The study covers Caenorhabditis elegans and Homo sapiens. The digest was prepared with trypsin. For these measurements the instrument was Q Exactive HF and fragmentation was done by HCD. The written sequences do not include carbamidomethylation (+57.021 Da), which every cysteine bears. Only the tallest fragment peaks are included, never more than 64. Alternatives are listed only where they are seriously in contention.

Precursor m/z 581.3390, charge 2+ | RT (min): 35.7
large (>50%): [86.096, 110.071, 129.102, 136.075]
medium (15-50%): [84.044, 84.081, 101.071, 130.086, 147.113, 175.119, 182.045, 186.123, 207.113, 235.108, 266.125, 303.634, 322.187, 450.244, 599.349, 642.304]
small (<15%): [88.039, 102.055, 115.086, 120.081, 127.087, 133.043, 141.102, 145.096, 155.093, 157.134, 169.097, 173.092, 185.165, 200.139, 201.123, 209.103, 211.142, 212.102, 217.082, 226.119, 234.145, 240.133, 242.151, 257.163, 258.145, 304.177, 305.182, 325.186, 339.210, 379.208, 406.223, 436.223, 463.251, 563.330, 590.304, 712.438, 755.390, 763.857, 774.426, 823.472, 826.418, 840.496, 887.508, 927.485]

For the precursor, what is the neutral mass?
Evaluating 2 × (m/z − 1.00728) gives 1160.663 Da.

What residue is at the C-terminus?
Lysine (K).

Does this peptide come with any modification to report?
No, none.

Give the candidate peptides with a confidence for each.
LAHQLPNLQK (prob. 0.99)

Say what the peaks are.
imm Q-NH3 at 84.044; imm K-NH3 at 84.081; imm L/I at 86.096; imm Q at 101.071; imm H at 110.071; y(1)-H2O at 129.102; y(1)-NH3 at 130.086; y(1) at 147.113; a(2) at 157.134; y(2)-H2O at 257.163; y(2)-NH3 at 258.145; b(3)-H2O at 304.177; b(3) at 322.187; int. LPN at 325.186; b(7)-NH3^2 at 379.208; b(4) at 450.244; b(5) at 563.330; y(5) at 599.349; y(6) at 712.438; b(7) at 774.426; y(7)-NH3 at 823.472; y(7) at 840.496; b(8) at 887.508

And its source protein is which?
F-box/LRR-repeat protein 4 (FBXL4, Q9UKA2, Homo sapiens), residues 528 to 537.

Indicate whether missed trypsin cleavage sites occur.
No site was missed.

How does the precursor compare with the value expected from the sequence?
Taking 581.3406 as the calculated m/z, the error equals -2.7 ppm.

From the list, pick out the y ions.
y1, y5, y6 and y7.